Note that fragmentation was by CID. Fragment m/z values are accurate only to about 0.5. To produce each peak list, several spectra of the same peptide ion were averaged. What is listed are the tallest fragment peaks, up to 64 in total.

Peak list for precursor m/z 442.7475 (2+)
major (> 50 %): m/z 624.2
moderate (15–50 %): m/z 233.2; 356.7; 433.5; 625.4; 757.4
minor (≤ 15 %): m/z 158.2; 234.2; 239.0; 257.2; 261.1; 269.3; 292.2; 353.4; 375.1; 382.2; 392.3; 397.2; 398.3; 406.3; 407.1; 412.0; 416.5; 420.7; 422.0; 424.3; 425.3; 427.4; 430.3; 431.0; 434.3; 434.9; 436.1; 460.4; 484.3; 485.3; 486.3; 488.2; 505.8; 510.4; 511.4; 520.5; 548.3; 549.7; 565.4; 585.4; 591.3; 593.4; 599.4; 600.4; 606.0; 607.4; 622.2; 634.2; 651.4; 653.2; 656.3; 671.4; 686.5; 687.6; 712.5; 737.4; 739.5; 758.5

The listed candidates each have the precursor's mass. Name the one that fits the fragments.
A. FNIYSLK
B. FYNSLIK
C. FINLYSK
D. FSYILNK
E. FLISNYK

(C)
Number of matched b and y ions: 4 for A, 4 for B, 9 for C, 5 for D and 5 for E.

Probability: 95%
What each peak is: y3 397.2 | y4 510.4 | y5 624.2 | y6 737.4 | b2 261.1 | b3 375.1 | a2 233.2 | prec-H2O++ 433.5 | y3 13C 398.3 | y4 13C 511.4